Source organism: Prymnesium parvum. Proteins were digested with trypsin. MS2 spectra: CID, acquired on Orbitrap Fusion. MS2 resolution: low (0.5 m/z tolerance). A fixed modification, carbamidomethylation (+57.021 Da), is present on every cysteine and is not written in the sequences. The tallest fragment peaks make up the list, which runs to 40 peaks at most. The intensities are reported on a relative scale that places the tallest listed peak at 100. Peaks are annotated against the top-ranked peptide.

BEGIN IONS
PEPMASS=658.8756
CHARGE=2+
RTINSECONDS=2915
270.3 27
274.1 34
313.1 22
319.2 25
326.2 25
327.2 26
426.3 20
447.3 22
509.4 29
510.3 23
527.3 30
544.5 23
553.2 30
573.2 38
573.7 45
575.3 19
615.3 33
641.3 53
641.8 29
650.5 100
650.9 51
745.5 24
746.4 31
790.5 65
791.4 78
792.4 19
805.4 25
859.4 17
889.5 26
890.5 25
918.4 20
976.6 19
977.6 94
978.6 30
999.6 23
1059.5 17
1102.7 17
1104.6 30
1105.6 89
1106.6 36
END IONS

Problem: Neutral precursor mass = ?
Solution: Computed: 1315.737 Da. Method: (m/z − 1.00728) × 2.

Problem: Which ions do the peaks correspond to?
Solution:
274.1 → y2
575.3 → y5
790.5 → y7
889.5 → y8
976.6 → y9
1104.6 → y11
553.2 → y11^2+
270.3 → b3
527.3 → b6
509.4 → b6-H2O
650.9 → p-NH3^2+

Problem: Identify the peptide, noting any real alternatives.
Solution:
1. IVGASVQSTTVVR, very strong, 99%

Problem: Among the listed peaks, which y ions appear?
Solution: y2, y5, y7, y8, y9 and y11.

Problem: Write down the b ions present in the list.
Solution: b3 and b6.

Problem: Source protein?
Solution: CCT-theta (AB1Y20_011007, A0AB34IKJ1), residues 213 to 225.

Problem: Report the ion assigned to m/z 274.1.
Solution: The ion y2 gives the peak at m/z 274.1; it corresponds to the last 2 residues (VR), charge 1+.